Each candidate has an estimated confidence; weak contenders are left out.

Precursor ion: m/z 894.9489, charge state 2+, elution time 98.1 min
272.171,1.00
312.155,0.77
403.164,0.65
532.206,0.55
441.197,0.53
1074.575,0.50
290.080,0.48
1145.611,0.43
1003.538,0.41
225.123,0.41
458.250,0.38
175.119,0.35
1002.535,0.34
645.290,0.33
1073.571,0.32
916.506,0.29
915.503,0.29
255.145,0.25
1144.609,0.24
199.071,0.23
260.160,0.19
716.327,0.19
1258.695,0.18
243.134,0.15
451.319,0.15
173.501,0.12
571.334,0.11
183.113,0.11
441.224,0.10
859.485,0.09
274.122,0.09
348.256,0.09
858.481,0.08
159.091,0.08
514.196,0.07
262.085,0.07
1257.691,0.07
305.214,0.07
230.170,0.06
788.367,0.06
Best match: (ac)-SLC(cam)ELAASGSSLLWPR
Assignment confidence: confident, 99%
Mods: acetylation on the N-terminus and carbamidomethylation on C3
Molecular formula: C78H125N21O25S
Calculated mass: 1787.8876 Da
Matched intensity: 67%
Backbone bonds with an ion: 12 of 15
Source protein: Isoamyl acetate-hydrolyzing esterase 1 homolog (Iah1, Q711G3)
Residues: 2-17
Order taken from the database: S1-L2, S10-L12
Assigned peaks:
- y1, 175.119
- y2, 272.171
- y3, 458.250
- y4, 571.334
- y7, 858.481
- y8, 915.503
- y9, 1002.535
- y10, 1073.571
- y11, 1144.609
- y12, 1257.691
- b2, 243.134
- b3, 403.164
- b4, 532.206
- b5, 645.290
- b6, 716.327
- y2-NH3, 255.145
- y3-NH3, 441.224
- b2-H2O, 225.123
- b4-H2O, 514.196
- internal-C(cam)E-CO, 262.085
- internal-LC(cam), 274.122
- internal-C(cam)E, 290.080
- imm. W, 159.091
- y8+i, 916.506
- y9+i, 1003.538

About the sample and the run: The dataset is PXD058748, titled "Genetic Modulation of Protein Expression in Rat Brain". Organism of origin: Rattus norvegicus. Experimental condition: material: whole brain. Proteins were subjected to digestion with trypsin. Fragment spectra were generated by HCD and measured on Orbitrap Fusion.